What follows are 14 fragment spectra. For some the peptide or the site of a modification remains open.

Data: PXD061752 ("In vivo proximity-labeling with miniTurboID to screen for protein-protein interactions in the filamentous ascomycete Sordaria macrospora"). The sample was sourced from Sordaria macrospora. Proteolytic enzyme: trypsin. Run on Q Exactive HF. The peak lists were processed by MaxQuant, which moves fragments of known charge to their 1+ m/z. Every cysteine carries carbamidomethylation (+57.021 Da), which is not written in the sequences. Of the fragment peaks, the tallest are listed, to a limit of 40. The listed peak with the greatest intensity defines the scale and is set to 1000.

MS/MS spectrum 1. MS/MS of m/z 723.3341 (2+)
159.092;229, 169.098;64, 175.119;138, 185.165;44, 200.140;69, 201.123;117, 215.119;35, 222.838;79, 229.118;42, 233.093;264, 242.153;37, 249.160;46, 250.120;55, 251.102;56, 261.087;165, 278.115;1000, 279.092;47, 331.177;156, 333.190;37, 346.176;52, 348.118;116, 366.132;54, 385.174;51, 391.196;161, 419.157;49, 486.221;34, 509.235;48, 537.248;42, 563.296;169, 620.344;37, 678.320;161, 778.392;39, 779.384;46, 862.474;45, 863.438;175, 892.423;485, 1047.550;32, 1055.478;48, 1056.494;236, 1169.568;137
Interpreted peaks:
y(1) +R	175.119
y(5)	563.296
y(6) +D	678.320
y(8) +DV	892.423
y(9) +Y	1055.478
b(2) +YN	278.115
b(3) +L	391.196
b(2)-NH3	261.087
a(2)	250.120
Sequence: YNLYDVDMSGLR
Confidence in the match: 0.90
PTMs: none
Theoretical neutral mass: 1444.6657 Da
Cleavages seen: 6 of 11
Protein: Heterokaryon incompatibility domain-containing protein (SMACR_08522, A0A8S8ZHQ2)
Organism: Sordaria macrospora
Neutral mass: 1444.654 Da

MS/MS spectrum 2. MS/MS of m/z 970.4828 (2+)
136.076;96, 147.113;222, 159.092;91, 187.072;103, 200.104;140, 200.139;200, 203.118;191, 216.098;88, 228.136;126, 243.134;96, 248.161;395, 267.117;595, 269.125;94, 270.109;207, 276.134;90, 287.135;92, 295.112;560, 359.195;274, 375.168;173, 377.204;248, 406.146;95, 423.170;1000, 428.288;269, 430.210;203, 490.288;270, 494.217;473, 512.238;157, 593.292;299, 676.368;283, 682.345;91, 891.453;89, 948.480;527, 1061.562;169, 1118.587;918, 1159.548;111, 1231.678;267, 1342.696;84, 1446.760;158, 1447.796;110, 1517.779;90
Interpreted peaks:
y(1) +K	147.113
y(4) +PAL	428.288
y(12)	1159.548
b(5)	512.238
b(7) +VA	682.345
b(6)-H2O	593.292
Sequence: [-17.0265]-QLGETVAVTGDGTNDAPALK
Confidence in the match: 0.90
PTMs: cyclisation to pyroglutamate on the N-terminus
Theoretical neutral mass: 1938.9535 Da
Cleavages seen: 5 of 19
Protein: Calcium-transporting ATPase (SMACR_08979, A0A8S8ZCD4)
Organism: Sordaria macrospora
Neutral mass: 1938.951 Da

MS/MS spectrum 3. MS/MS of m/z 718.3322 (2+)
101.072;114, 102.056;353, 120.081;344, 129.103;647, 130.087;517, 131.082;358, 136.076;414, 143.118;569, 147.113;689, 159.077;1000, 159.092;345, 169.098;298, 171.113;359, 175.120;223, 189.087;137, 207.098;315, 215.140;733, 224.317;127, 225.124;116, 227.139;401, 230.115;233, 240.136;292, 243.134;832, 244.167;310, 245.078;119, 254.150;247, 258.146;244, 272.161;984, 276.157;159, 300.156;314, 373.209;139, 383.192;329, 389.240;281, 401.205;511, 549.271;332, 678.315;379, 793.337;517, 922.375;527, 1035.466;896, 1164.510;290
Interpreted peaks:
y(1) +K	147.113
y(2) +E	276.157
y(3) +L	389.240
y(4) +C	549.271
y(5) +E	678.315
y(6) +D	793.337
y(7) +E	922.375
y(8) +L	1035.466
y(9) +E	1164.510
b(2) +TG	159.077
b(3) +L	272.161
b(4) +E	401.205
y(1)-H2O	129.103
y(1)-NH3	130.087
y(2)-H2O	258.146
b(3)-H2O	254.150
b(4)-H2O	383.192
a(2)	131.082
a(3)	244.167
a(4)	373.209
GL-CO internal	143.118
GL internal	171.113
LE-CO internal	215.140
LE-H2O internal	225.124
LE internal	243.134
ED internal	245.078
GLE internal	300.156
E immonium	102.056
Sequence: TGLELEDECLEK
Confidence in the match: 0.99
PTMs: only the fixed ones
Theoretical neutral mass: 1434.6548 Da
Cleavages seen: 10 of 11
Protein: Endoplasmic oxidoreductin-1 (SMACR_04971, A0A8S8ZFU4)
Organism: Sordaria macrospora
Neutral mass: 1434.650 Da

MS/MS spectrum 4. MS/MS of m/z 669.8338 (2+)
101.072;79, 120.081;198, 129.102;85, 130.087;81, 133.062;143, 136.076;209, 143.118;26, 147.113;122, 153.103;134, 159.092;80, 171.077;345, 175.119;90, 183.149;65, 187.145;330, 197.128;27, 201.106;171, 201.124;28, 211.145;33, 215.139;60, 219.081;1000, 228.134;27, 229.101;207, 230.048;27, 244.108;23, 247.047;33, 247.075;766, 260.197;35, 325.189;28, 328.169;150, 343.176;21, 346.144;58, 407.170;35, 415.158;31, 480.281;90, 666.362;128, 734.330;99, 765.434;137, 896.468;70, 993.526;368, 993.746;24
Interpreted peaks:
y(1) +K	147.113
y(2) +I	260.197
y(4) +GY	480.281
y(5) +W	666.362
y(6) +V	765.434
y(7) +M	896.468
y(8) +P	993.526
b(2) +DM	247.075
b(3) +V	346.144
y(1)-H2O	129.102
y(1)-NH3	130.087
a(2)	219.081
VP internal	197.128
PM-CO internal	201.106
PM internal	229.101
WG internal	244.108
MVP internal	328.169
VWG internal	343.176
WGY internal	407.170
PMVWGY internal	734.330
Y immonium	136.076
W immonium	159.092
Sequence: DMVPMVWGYIK
Confidence in the match: 0.99
PTMs: none
Theoretical neutral mass: 1337.6512 Da
Cleavages seen: 8 of 10
Protein: Glucose-methanol-choline oxidoreductase N-terminal domain-containing protein (SMACR_06860, A0A8S8Z9Q7)
Organism: Sordaria macrospora
Neutral mass: 1337.653 Da

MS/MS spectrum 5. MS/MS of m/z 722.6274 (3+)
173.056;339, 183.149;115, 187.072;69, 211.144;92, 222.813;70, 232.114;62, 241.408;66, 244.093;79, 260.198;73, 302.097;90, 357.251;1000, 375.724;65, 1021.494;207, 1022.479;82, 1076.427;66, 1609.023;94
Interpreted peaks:
y(2) +LK	260.198
y(3) +P	357.251
y(9)	1021.494
b(2) +DG	173.056
b(3) +E	302.097
PL-CO internal	183.149
GE internal	187.072
PL internal	211.144
EN internal	244.093
Sequence: DGENEDSNM[+15.9949]HPEAHDDPLK
Confidence in the match: 0.90
PTMs: oxidation on M9
Theoretical neutral mass: 2164.8604 Da
Cleavages seen: 5 of 18
Protein: Nuclear cap-binding protein subunit 2 (SMACR_05283, A0A8S8ZN74)
Organism: Sordaria macrospora
Neutral mass: 2164.860 Da

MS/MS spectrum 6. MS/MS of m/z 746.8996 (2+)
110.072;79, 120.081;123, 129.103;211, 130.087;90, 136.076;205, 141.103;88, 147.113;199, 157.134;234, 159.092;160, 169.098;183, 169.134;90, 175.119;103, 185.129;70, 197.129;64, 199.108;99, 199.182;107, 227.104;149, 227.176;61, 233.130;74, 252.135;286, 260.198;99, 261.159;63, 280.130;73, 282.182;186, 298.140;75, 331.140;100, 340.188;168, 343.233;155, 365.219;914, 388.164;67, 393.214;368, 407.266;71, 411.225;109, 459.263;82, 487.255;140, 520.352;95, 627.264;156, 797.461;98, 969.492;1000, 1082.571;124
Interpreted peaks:
y(1) +K	147.113
y(3) +PV	343.233
y(9)	969.492
y(10) +L	1082.571
b(2) +EP	227.104
b(3) +A	298.140
b(4) +L	411.225
y(1)-H2O	129.103
y(1)-NH3	130.087
b(3)-H2O	280.130
b(4)-H2O	393.214
a(2)	199.108
PAL internal	282.182
PAAEEE internal	627.264
Sequence: EPALLPAAEEEPVK
Confidence in the match: 0.90
PTMs: none
Theoretical neutral mass: 1491.7821 Da
Cleavages seen: 6 of 13
Protein: RRM domain-containing protein (SMACR_06245, A0A8S8ZEH5)
Organism: Sordaria macrospora
Neutral mass: 1491.785 Da

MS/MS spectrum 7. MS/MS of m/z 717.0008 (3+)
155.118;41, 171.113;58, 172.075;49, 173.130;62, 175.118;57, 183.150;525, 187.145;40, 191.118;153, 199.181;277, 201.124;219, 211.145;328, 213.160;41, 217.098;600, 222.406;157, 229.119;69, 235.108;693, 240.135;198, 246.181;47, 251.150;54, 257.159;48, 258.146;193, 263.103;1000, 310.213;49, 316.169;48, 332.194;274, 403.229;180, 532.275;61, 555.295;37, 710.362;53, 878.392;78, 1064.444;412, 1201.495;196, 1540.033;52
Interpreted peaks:
y(3) +GQK	332.194
y(4) +A	403.229
y(5) +E	532.275
y(9)	878.392
y(11) +GE	1064.444
y(12) +H	1201.495
b(2) +FD	263.103
y(2)-H2O	257.159
y(2)-NH3	258.146
a(2)	235.108
LG internal	171.113
SL-CO internal	173.130
SL internal	201.124
DL internal	229.119
LH internal	251.150
LMA internal	316.169
Sequence: FDLGSLMALHGESGSDEAGQK
Confidence in the match: 0.90
PTMs: none
Theoretical neutral mass: 2147.9793 Da
Cleavages seen: 7 of 20
Protein: Small ribosomal subunit protein eS1 (RPS1, A0A8S8ZXF1)
Organism: Sordaria macrospora
Neutral mass: 2147.981 Da

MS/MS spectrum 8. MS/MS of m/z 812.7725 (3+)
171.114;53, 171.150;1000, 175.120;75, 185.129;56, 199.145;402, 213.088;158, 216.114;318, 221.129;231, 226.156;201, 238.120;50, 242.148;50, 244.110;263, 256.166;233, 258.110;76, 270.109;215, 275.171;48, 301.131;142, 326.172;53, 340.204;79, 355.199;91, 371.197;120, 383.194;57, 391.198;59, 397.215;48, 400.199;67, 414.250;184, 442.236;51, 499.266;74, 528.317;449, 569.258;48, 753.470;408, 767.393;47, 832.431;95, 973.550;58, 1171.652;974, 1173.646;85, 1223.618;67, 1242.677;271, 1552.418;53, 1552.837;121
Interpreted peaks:
y(2) +QK	275.171
y(5) +PGV	528.317
y(7) +PK	753.470
y(9) +GY	973.550
y(11) +PT	1171.652
y(12) +A	1242.677
b(2) +VV	199.145
b(3) +G	256.166
b(5) +WG	499.266
a(2)	171.150
IA internal	185.129
PD internal	213.088
GW-CO internal	216.114
PK internal	226.156
GW internal	244.110
ADA internal	258.110
GPD internal	270.109
GWG internal	301.131
PDI internal	326.172
GPDI internal	383.194
VGWG internal	400.199
Sequence: VVGWGPDIADALAPTGYPKPGVQK
Confidence in the match: 0.90
PTMs: none
Theoretical neutral mass: 2435.2849 Da
Cleavages seen: 9 of 23
Protein: Uncharacterized protein (SMACR_01267, A0A8S9A063)
Organism: Sordaria macrospora
Neutral mass: 2435.296 Da

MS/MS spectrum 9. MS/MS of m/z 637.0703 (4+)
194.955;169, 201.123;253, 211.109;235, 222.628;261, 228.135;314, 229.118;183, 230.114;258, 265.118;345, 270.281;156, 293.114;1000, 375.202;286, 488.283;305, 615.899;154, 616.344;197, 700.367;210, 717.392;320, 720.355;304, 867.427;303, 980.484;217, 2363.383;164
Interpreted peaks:
y(3) +NNK	375.202
y(4) +L	488.283
y(5) +Q	616.344
y(6) +T	717.392
b(2) +VQ	228.135
y(6)-NH3	700.367
b(2)-NH3	211.109
Sequence: VQDDASTEEGKIVEVEVTQLNNK
Confidence in the match: 0.60
Neutral mass: 2544.252 Da

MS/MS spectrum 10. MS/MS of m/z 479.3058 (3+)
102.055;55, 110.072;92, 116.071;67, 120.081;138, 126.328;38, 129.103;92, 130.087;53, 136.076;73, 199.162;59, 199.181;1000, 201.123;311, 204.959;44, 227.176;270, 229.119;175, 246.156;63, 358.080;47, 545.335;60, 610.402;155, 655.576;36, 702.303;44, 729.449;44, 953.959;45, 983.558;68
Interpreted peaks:
y(5)	610.402
y(9)	983.558
b(2) +LI	227.176
y(1)-H2O	129.103
y(1)-NH3	130.087
a(2)	199.181
IS internal	201.123
Sequence: LILISANTPPLRK
Confidence in the match: 0.90
PTMs: none
Theoretical neutral mass: 1434.8922 Da
Cleavages seen: 3 of 12
Protein: Ribosomal protein eL8/eL30/eS12/Gadd45 domain-containing protein (SMACR_05515, A0A8S8ZXR1)
Organism: Sordaria macrospora
Neutral mass: 1434.896 Da

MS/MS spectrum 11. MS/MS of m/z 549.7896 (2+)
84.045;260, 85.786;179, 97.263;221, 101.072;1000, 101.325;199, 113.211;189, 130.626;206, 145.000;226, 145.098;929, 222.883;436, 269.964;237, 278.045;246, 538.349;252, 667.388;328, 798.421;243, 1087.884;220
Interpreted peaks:
y(4)	538.349
y(5) +E	667.388
y(6) +M	798.421
a(2)	145.098
E-H2O immonium	84.045
Q immonium	101.072
Sequence: TAQMEHILR
Confidence in the match: 0.90
PTMs: none
Theoretical neutral mass: 1097.5652 Da
Cleavages seen: 3 of 8
Protein: Biotin carboxylase (SMACR_09567, A0A8S8ZG96)
Organism: Sordaria macrospora
Neutral mass: 1097.565 Da

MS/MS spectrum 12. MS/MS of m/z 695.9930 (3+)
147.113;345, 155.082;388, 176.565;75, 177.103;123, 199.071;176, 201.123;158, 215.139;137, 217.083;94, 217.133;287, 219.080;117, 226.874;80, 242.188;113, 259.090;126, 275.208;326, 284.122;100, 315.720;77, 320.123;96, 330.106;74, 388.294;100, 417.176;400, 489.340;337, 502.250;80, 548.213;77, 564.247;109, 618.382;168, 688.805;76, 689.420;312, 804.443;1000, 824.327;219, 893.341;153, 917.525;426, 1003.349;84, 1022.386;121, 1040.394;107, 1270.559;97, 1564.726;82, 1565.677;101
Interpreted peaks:
y(1) +K	147.113
y(2) +K	275.208
y(3) +L	388.294
y(4) +T	489.340
y(5) +E	618.382
y(6) +A	689.420
y(7) +D	804.443
y(8) +L	917.525
b(5)	564.247
b(7) +ME	824.327
b(9) +SE	1040.394
b(8)-H2O	893.341
b(9)-H2O	1022.386
a(2)	217.133
PG internal	155.082
ES-H2O internal	199.071
TL internal	215.139
ES internal	217.083
LK internal	242.188
EE internal	259.090
GFD internal	320.123
PGFD internal	417.176
Sequence: FPGFDMESEELDAETLKK
Confidence in the match: 0.99
PTMs: none
Theoretical neutral mass: 2084.9612 Da
Cleavages seen: 11 of 17
Protein: Large ribosomal subunit protein uL18 C-terminal eukaryotes domain-containing protein (SMACR_05557, A0A8S8ZYM3)
Organism: Sordaria macrospora
Neutral mass: 2084.957 Da

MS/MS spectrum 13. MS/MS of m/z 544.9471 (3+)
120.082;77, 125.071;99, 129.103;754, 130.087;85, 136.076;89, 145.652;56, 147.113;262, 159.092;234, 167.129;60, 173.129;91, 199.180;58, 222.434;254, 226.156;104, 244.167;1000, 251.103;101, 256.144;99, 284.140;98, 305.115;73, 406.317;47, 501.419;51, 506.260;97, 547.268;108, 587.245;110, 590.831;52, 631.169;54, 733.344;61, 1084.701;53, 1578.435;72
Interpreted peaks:
y(1) +K	147.113
y(2) +P	244.167
y(5) +STD	547.268
y(6) +W	733.344
b(4)	506.260
y(1)-H2O	129.103
y(1)-NH3	130.087
y(2)-H2O	226.156
a(2)	251.103
PW-CO internal	256.144
PW internal	284.140
PWSTD internal	587.245
Y immonium	136.076
W immonium	159.092
Sequence: DYKVPLSPWSTDPK
Confidence in the match: 0.90
PTMs: none
Theoretical neutral mass: 1631.8195 Da
Cleavages seen: 5 of 13
Protein: S-adenosyl-L-methionine-dependent methyltransferase (SMACR_09840, A0A8S8Z961)
Organism: Sordaria macrospora
Neutral mass: 1631.819 Da

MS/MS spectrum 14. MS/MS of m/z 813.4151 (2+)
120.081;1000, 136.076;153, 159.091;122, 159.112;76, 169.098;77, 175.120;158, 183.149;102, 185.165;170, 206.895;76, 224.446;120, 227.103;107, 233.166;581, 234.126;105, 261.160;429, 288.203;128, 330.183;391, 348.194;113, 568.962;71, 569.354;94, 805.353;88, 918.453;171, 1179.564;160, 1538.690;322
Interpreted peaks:
y(1) +R	175.120
y(2) +I	288.203
y(8)	918.453
y(10) +NF	1179.564
b(2) +LF	261.160
b(3) +S	348.194
b(3)-H2O	330.183
a(2)	233.166
F immonium	120.081
Sequence: LFSVNFLDESGEIR
Confidence in the match: 0.99
PTMs: none
Theoretical neutral mass: 1624.8097 Da
Cleavages seen: 6 of 13
Protein: Replication protein A subunit (SMACR_03113, A0A8S9A2D6)
Organism: Sordaria macrospora
Neutral mass: 1624.816 Da